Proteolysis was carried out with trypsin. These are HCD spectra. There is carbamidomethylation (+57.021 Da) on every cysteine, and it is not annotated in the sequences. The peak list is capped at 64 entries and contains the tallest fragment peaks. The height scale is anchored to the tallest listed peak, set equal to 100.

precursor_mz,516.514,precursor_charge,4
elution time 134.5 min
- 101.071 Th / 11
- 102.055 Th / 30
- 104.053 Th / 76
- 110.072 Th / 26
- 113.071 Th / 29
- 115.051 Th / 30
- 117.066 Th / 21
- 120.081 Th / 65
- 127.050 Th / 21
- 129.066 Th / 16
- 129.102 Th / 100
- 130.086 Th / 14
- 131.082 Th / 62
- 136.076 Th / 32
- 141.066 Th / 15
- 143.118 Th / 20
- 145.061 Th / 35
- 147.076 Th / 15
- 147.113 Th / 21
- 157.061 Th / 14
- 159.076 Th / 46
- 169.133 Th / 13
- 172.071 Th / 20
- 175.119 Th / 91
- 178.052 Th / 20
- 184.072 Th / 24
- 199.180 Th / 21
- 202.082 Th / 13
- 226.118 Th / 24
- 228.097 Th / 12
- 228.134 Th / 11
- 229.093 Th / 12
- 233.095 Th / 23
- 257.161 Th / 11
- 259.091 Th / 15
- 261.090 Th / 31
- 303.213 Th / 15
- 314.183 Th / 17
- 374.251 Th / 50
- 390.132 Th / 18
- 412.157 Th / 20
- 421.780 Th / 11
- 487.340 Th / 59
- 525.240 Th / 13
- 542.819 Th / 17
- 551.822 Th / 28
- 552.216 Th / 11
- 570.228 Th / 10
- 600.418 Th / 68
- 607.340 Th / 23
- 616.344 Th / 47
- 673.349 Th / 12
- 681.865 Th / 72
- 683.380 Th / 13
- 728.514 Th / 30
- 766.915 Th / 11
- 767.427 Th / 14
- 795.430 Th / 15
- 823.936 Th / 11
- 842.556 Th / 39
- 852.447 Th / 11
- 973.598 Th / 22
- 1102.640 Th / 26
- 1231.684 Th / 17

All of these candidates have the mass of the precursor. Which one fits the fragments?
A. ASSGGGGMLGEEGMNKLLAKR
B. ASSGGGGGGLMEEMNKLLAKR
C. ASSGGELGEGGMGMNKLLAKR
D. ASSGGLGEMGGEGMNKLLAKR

The answer is B, ASSGGGGGGLMEEMNKLLAKR. b and y ions with a match: 13 for A, 19 for B, 11 for C and 11 for D.

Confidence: near certain, 99%
Interpreted peaks: 102.055 imm(E) | 104.053 imm(M) | 115.051 GG internal | 117.066 SG-CO internal | 127.050 SG-H2O internal | 131.082 a2 | 141.066 b2-H2O | 145.061 SG internal | 159.076 b2 | 172.071 GGG internal | 175.119 y1 | 184.072 SGG-H2O internal | 202.082 SGG internal | 228.097 b3-H2O | 228.134 GGL internal | 229.093 GGGG internal | 233.095 ME-CO internal | 259.091 EE internal | 261.090 ME internal | 303.213 y2 | 374.251 y3 | 390.132 MEE internal | 421.780 y7(2+) | 487.340 y4 | 542.819 y9-H2O(2+) | 551.822 y9(2+) | 570.228 b9-H2O | 600.418 y5 | 607.340 y10-H2O(2+) | 616.344 y10(2+) | 673.349 y11-NH3(2+) | 681.865 y11(2+) | 728.514 y6 | 766.915 y13(2+) | 795.430 y14(2+) | 823.936 y15(2+) | 842.556 y7 | 852.447 y16(2+) | 973.598 y8 | 1102.640 y9 | 1231.684 y10